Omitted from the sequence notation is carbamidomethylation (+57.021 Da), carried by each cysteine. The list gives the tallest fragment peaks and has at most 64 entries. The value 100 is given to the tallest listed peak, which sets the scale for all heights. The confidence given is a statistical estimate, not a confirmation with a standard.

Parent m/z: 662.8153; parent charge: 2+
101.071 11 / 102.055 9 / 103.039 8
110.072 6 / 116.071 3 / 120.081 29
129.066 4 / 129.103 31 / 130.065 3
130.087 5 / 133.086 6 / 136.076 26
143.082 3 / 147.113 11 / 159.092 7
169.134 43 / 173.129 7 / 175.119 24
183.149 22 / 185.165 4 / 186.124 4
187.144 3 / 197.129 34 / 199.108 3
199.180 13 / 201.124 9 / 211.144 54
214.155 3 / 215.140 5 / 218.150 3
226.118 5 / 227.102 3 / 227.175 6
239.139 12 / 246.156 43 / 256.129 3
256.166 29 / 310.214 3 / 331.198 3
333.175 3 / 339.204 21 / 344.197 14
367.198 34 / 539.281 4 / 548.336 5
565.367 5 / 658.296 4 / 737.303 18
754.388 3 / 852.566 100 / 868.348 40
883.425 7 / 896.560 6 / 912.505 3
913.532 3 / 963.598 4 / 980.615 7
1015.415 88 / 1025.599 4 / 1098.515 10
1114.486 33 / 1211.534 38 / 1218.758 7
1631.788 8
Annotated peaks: {"120.081": "imm. F", "169.134": "PV-CO internal", "175.119": "y1", "183.149": "a2", "197.129": "PV internal", "211.144": "b2", "246.156": "y2", "310.214": "b3", "344.197": "PVF internal", "737.303": "y6", "868.348": "y7", "1015.415": "y8", "1114.486": "y9", "1211.534": "y10"}
Peptide matches:
  IPVFMMNMDAR - secure
Calculated monoisotopic mass: 1323.6138 Da | Backbone bonds with an ion: 7 of 10 | Protein's organism: Trypanosoma brucei

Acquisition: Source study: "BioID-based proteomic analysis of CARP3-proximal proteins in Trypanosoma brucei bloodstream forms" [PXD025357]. Organism: Trypanosoma brucei. Sample details: material: cells; time: bloodstream form. For digestion, trypsin was used. The data come from Q Exactive. The peak lists were processed by MaxQuant, which moves fragments of known charge to their 1+ m/z.